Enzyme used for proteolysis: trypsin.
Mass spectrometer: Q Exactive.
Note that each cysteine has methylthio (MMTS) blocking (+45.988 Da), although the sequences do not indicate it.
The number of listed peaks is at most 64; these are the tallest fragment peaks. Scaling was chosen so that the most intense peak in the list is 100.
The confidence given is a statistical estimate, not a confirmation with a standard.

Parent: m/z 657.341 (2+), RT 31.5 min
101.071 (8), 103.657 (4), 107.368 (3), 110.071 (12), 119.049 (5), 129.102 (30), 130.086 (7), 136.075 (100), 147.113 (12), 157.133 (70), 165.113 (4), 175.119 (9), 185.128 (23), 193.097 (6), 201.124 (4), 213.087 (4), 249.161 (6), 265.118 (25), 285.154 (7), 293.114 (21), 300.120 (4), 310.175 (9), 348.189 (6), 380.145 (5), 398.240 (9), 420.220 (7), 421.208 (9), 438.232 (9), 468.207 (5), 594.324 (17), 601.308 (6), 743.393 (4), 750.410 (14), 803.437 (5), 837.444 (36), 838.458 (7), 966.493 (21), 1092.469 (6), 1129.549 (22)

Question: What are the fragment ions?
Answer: [(147.113, "y1+"), (310.175, "y2+"), (438.232, "y3+"), (594.324, "y5+"), (750.410, "y7+"), (837.444, "y8+"), (966.493, "y9+"), (1129.549, "y10+"), (185.128, "b2+"), (348.189, "b3+"), (129.102, "y1-H2O+"), (130.086, "y1-NH3+"), (420.220, "y3-H2O+"), (421.208, "y3-NH3+"), (157.133, "a2+"), (265.118, "int(YE-CO)"), (285.154, "int(GVQ)"), (293.114, "int(YE)"), (380.145, "int(YES)"), (101.071, "immonium Q"), (136.075, "immonium Y")]

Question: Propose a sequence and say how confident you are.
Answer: AIYESGVGVQYK (99%)

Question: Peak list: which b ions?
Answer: b2 and b3.